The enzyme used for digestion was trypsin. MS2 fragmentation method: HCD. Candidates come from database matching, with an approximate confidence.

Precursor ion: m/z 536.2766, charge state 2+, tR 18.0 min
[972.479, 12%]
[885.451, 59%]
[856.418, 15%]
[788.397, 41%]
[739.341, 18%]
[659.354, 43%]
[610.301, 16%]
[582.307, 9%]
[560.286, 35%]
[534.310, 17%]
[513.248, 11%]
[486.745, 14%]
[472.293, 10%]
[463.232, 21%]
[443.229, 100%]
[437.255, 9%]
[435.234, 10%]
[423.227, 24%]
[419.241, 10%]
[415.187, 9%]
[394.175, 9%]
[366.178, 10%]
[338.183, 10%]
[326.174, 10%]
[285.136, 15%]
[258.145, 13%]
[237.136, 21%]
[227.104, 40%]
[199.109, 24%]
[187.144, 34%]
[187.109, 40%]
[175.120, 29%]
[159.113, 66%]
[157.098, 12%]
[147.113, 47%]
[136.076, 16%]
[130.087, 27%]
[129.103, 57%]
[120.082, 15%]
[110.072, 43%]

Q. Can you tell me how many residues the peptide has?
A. The peptide is 9 residues long.

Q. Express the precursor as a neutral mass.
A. That works out to 1070.539 Da: (m/z − 1.00728) × 2.

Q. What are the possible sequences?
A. {"VSPEVHFEK": "99%"}

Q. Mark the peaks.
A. y1 = 147.113, y3 = 423.227, y4 = 560.286, y5 = 659.354, y6 = 788.397, y7 = 885.451, y7++ = 443.229, y8 = 972.479, y8++ = 486.745, b2 = 187.109, y1-H2O = 129.103, y1-NH3 = 130.087, y2-H2O = 258.145, a2 = 159.113, int PE-CO = 199.109, int PE = 227.104, int VH = 237.136, int HF = 285.136, int PEV = 326.174, int EVH = 366.178, int PEVH = 463.232, int EVHF = 513.248, int PEVHF = 610.301, int PEVHFE = 739.341, Imm-H = 110.072, Imm-F = 120.082

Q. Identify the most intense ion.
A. Identity of m/z 443.229: y7++ - the last 7 residues (PEVHFEK), charge 2+.

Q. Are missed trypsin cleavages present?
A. None were missed.

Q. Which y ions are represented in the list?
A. y1, y3, y4, y5, y6, y7 and y8.

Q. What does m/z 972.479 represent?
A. m/z 972.479 is due to y8, that is, the last 8 residues (SPEVHFEK), charge 1+.